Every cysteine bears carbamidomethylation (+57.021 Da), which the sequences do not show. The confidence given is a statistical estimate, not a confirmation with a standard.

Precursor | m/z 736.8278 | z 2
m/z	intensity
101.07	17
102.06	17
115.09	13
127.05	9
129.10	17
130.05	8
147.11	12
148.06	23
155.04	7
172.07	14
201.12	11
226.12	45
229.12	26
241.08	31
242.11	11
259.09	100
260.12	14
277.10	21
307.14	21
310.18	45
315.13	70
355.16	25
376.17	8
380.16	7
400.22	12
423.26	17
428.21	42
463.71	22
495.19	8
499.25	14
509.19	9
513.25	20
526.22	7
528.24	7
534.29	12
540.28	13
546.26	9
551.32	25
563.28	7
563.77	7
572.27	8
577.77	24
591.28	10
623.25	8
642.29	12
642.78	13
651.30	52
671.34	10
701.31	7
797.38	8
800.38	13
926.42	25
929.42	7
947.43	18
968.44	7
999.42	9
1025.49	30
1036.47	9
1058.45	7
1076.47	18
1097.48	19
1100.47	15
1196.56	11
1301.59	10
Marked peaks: 101.07 = Q immonium | 102.06 = E immonium | 130.05 = y(1)-H2O | 148.06 = y(1) | 155.04 = b(2)-NH3 | 172.07 = b(2) | 259.09 = y(2)-H2O | 277.10 = y(2) | 315.13 = internal QEG | 355.16 = internal PQE | 376.17 = y(3) | 380.16 = b(4)-NH3 | 526.22 = b(5) | 540.28 = internal PQEGK | 642.29 = y(11)-H2O^2 | 642.78 = y(11)-NH3^2 | 651.30 = y(11)^2 | 929.42 = y(8)-H2O | 947.43 = y(8) | 968.44 = b(9) | 1076.47 = y(9) | 1097.48 = b(10) | 1196.56 = b(11) | 1301.59 = y(11)
Putative peptide: GNPQEGKQEEVEE [99%]
Modifications: none | Chemical formula: C59H93N17O27 | Error: -1.1 ppm | Share of listed intensity explained: 44% | Bond coverage: 7 of 12 | Species: Mus musculus | Peptide ends: one end was not made by the enzyme | Residues whose order the peaks leave open: G1-N2, P3-Q4, G6-E9

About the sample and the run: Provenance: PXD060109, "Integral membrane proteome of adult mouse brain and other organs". Species: Mus musculus. Conditions of this sample: genotype: wild type; material: skeletal muscle; extract: integral membrane fraction (carbonate-extracted); time: adult. Proteins were subjected to digestion with trypsin.